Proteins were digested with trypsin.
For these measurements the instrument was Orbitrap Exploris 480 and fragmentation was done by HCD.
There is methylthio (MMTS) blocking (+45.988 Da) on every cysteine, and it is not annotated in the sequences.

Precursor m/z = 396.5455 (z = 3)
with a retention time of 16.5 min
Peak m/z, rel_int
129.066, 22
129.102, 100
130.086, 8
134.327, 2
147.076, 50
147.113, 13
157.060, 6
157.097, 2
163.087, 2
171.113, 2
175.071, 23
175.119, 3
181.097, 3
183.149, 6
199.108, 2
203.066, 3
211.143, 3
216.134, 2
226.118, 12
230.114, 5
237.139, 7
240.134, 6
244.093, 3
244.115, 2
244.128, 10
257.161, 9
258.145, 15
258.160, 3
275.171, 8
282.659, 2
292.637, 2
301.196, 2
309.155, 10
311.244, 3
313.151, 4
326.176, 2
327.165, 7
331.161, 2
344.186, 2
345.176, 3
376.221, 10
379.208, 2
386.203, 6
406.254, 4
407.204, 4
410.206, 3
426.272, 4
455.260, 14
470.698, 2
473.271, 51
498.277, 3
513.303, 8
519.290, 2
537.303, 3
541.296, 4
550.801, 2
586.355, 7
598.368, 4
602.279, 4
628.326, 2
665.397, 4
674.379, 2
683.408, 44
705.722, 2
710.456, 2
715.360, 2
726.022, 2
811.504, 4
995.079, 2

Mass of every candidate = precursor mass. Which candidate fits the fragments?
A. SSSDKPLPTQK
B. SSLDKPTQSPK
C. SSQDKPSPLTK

SSSDKPLPTQK, listed as A.

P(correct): 99%
Peak labels: y1-H2O 129.102, y1-NH3 130.086, a2 147.076, y1 147.113, b2-H2O 157.060, internal PT-CO 171.113, b2 175.071, internal PT-H2O 181.097, internal PL-CO 183.149, internal PT 199.108, internal SD 203.066, internal PL 211.143, internal DK-CO 216.134, internal TQ 230.114, y4(2+) 237.139, b3-H2O 244.093, internal DK 244.128, y2-H2O 257.161, y2-NH3 258.145, y2 275.171, b6-H2O(2+) 292.637, internal PTQ-H2O 309.155, internal SDK-H2O 313.151, internal PTQ 327.165, internal SDK 331.161, y3 376.221, y7(2+) 406.254, y4-H2O 455.260, y4 473.271, y9-H2O(2+) 498.277, internal PLPTQ 537.303, y10(2+) 550.801, y5 586.355, b6 602.279, y6-H2O 665.397, y6 683.408, b7 715.360, y7 811.504